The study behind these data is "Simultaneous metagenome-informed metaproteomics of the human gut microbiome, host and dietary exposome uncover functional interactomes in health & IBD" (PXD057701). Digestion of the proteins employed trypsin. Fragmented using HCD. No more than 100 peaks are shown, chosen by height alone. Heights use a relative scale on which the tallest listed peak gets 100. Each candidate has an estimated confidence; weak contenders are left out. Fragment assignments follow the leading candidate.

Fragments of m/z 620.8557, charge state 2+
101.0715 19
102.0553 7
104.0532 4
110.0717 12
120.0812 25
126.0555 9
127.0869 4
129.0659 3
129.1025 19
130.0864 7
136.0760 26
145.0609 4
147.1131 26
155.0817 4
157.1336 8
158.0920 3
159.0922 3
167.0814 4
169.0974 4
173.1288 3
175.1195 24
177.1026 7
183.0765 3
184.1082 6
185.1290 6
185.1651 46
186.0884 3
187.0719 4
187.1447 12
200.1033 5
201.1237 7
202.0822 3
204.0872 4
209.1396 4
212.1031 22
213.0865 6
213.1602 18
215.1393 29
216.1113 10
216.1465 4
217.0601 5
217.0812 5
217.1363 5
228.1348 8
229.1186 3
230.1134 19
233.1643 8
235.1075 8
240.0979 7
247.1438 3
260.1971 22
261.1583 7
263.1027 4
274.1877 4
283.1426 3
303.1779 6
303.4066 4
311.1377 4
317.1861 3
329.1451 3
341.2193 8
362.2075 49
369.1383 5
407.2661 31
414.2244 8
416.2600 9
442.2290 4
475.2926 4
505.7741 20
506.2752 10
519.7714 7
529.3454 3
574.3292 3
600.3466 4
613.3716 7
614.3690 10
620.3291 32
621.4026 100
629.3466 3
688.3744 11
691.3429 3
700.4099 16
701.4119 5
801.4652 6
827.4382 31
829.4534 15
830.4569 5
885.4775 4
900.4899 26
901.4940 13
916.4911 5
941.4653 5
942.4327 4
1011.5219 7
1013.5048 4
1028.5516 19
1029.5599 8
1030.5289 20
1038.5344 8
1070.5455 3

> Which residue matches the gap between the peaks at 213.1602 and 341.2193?
A gap of 128.0591 fits glutamine (Q), residue mass 128.0586.

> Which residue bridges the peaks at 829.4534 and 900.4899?
They sit 71.0365 apart, and that matches alanine (A) (residue mass 71.0371).

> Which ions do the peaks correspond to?
y1 = 175.1195; y2 = 303.1779; y3 = 416.2600; y4 = 529.3454; y6 = 700.4099; y7 = 829.4534; y8 = 900.4899; y9 = 1028.5516; b2 = 213.1602; b3 = 341.2193; y1-NH3 = 158.0920; y9-NH3 = 1011.5219; y9-H2O++ = 505.7741; a2 = 185.1651; int(QAE-H2O) = 311.1377; int(QAE) = 329.1451; imm Q = 101.0715; imm E = 102.0553; y9-H2O++ M+1 = 506.2752; y6 M+1 = 701.4119; y7 M+1 = 830.4569; y8 M+1 = 901.4940; y9 M+1 = 1029.5599

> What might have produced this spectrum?
- IVQAEGNILQR [confident, 99%]

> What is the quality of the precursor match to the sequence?
Theoretical m/z 620.8540; mass error +2.7 ppm.

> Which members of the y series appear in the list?
y1, y2, y3, y4, y6, y7, y8 and y9.

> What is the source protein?
Sodium- and chloride-dependent neutral and basic amino acid transporter B(0+) (Slc6a14, Q9JMA9, Mus musculus), residues 581 to 591.